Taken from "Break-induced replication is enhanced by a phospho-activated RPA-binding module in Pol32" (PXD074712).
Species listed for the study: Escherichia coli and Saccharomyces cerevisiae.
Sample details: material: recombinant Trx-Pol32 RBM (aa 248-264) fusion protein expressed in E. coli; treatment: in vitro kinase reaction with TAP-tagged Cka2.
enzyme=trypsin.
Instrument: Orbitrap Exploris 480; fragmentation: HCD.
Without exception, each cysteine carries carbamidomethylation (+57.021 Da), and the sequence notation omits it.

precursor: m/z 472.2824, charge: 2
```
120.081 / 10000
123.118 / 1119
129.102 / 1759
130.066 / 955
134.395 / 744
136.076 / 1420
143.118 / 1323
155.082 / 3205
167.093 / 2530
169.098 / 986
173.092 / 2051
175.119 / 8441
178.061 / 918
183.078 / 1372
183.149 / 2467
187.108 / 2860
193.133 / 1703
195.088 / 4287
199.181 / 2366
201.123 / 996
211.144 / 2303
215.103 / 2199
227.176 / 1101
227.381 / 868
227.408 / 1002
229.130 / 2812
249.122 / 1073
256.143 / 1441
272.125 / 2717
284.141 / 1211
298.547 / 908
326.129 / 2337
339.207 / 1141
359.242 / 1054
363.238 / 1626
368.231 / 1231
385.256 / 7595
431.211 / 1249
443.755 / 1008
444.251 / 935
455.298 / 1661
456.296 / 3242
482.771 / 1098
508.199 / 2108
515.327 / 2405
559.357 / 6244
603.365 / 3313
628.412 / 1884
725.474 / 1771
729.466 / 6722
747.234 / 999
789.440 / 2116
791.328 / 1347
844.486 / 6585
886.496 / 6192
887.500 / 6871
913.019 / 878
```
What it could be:
- VDGLSIIAR | 0.99
PTMs: none | Precursor error: +0.4 ppm | Explained intensity: 29% | Bonds covered: 6 of 8 | Taxon: Escherichia coli | Observed mass: 942.550 Da | Residues whose order the peaks leave open: S5-I6, I7-A8
Peaks accounted for: 175.119 = y1+; 187.108 = a2+; 215.103 = b2+; 229.130 = y2-NH3+; 272.125 = b3+; 359.242 = y3+; 455.298 = y4-NH3+; 559.357 = y5+; 729.466 = y7+; 844.486 = y8+
Probably mixed in: EAMGHPWFAPIR/3 at m/z 471.24, with 385.256 = y3+; 456.296 = y4+; 603.365 = y5+; 789.440 = y6+; 886.496 = y7+